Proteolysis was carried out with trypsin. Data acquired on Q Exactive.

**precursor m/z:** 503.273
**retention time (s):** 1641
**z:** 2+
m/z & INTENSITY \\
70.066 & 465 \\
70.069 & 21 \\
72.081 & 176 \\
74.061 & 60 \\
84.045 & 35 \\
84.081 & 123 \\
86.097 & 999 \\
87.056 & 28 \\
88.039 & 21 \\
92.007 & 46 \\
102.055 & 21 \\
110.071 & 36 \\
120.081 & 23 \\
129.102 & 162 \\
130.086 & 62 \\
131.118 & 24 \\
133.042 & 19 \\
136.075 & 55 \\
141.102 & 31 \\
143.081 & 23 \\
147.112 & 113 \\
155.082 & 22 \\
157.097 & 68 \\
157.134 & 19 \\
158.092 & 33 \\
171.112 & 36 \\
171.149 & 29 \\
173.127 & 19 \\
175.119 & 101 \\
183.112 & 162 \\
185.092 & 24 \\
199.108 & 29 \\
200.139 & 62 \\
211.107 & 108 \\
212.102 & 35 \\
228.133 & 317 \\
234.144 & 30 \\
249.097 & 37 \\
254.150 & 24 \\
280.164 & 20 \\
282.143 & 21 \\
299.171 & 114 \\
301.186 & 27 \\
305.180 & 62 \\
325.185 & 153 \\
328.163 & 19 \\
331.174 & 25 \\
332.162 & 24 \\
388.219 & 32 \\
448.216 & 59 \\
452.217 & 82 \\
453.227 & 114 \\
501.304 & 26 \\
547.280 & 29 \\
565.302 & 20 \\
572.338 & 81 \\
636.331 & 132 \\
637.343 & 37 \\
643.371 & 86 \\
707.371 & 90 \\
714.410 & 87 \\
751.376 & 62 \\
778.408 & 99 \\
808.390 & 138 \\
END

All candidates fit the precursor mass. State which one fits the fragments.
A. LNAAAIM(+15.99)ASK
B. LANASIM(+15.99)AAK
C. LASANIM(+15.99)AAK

The answer is A, LNAAAIM(+15.99)ASK. The b and y ions that match come to 10 for A, 4 for B and 1 for C.

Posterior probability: 0.99
Labelled peaks:
mz,ion
84.081,imm. K-17
86.097,imm. L/I
87.056,imm. N
129.102,y1-18
130.086,y1-17
143.081,internal AA
147.112,y1
200.139,a2
211.107,b2-17
228.133,b2
234.144,y2
282.143,b3-17
299.171,b3
305.180,y3
332.162,internal AIM(+15.99)
388.219,y4-64
452.217,y4
501.304,y5-64
565.302,y5
572.338,y6-64
636.331,y6
643.371,y7-64
707.371,y7
714.410,y8-64
778.408,y8